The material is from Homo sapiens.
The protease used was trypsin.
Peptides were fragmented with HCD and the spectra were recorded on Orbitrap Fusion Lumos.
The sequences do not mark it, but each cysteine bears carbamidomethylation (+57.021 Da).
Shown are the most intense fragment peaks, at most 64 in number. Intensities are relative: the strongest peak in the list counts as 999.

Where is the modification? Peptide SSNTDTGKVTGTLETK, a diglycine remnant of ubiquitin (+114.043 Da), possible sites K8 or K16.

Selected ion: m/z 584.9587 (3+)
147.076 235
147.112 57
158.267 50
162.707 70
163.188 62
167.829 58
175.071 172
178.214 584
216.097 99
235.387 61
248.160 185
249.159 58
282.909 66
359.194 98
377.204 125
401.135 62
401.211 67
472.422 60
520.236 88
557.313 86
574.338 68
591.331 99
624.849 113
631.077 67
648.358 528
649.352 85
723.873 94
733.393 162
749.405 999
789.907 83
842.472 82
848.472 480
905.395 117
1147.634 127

Modification at K8 explains y6+ at 648.358, y7+ at 749.405 and y8+ at 848.472; modification at K16 does not. K8 bears the modification, and the peptide is SSNTDTGK(gg)VTGTLETK.

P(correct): 0.99
Interpreted peaks: a2+ at 147.08; y1+ at 147.11; b2+ at 175.07; int. NT at 216.10; y2+ at 248.16; y3-H2O+ at 359.19; y3+ at 377.20; y5+ at 591.33; y11++ at 624.85; y6+ at 648.36; y13-H2O++ at 723.87; y7+ at 749.41; y14++ at 789.91; y8+ at 848.47; b8+ at 905.40; y10+ at 1147.63